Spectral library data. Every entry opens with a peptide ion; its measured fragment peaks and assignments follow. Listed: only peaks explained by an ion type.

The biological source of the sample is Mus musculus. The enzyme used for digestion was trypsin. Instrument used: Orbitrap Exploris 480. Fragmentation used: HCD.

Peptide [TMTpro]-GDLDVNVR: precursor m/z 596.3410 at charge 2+
158.094  111 y1-NH3
175.120  723 y1
214.120  151 internal VN
229.120  90 internal DL
257.163  135 y2-NH3
274.190  119 y2
305.217  242 whole tag
371.207  150 y3-NH3
477.267  220 b2
487.303  1000 y4
590.351  98 b3
705.378  600 b4
715.415  683 y6
804.452  100 b5
830.444  109 y7
918.494  130 b6
Probability: 99%